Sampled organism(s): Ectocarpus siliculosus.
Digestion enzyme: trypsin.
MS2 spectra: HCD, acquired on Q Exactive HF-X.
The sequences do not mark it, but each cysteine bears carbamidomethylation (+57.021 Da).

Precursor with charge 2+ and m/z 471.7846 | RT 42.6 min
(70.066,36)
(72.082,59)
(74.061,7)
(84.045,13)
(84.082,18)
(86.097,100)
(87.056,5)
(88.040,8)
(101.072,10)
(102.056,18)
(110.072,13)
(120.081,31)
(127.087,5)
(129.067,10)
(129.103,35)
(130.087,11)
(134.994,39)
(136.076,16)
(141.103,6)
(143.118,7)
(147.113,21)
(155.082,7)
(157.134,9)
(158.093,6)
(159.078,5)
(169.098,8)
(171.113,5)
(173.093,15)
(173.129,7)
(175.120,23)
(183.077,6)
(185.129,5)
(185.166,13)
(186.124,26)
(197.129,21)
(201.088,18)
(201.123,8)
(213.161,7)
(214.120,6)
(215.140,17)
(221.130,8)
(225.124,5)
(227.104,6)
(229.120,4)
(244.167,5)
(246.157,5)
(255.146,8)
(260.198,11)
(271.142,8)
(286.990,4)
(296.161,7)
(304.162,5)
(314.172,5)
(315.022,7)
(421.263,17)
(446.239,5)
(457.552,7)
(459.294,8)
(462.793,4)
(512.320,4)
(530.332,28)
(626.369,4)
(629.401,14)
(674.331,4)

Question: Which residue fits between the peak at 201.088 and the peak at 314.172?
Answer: Gap 113.084: leucine or isoleucine (L/I), residue mass 113.084.

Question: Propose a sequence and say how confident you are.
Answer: EALVAAQLK
Match confidence: near certain

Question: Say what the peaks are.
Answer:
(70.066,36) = none
(72.082,59) = Imm-V
(74.061,7) = none
(84.045,13) = Imm-E-H2O
(84.082,18) = Imm-K-NH3
(86.097,100) = Imm-L/I
(87.056,5) = none
(88.040,8) = none
(101.072,10) = Imm-Q
(102.056,18) = a1
(110.072,13) = none
(120.081,31) = none
(127.087,5) = none
(129.067,10) = none
(129.103,35) = y1-H2O
(130.087,11) = y1-NH3
(134.994,39) = none
(136.076,16) = none
(141.103,6) = none
(143.118,7) = none
(147.113,21) = y1
(155.082,7) = none
(157.134,9) = none
(158.093,6) = none
(159.078,5) = none
(169.098,8) = none
(171.113,5) = none
(173.093,15) = a2
(173.129,7) = none
(175.120,23) = none
(183.077,6) = b2-H2O
(185.129,5) = none
(185.166,13) = none
(186.124,26) = none
(197.129,21) = none
(201.088,18) = b2
(201.123,8) = none
(213.161,7) = none
(214.120,6) = none
(215.140,17) = none
(221.130,8) = none
(225.124,5) = none
(227.104,6) = none
(229.120,4) = none
(244.167,5) = none
(246.157,5) = none
(255.146,8) = none
(260.198,11) = y2
(271.142,8) = internal AAQ
(286.990,4) = none
(296.161,7) = b3-H2O
(304.162,5) = none
(314.172,5) = b3
(315.022,7) = none
(421.263,17) = none
(446.239,5) = none
(457.552,7) = none
(459.294,8) = y4
(462.793,4) = none
(512.320,4) = none
(530.332,28) = y5
(626.369,4) = none
(629.401,14) = y6
(674.331,4) = none

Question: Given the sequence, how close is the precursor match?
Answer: Expected m/z 471.7846; deviation +0.1 ppm.

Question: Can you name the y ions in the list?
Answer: y1, y2, y4, y5 and y6.

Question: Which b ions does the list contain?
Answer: b2 and b3.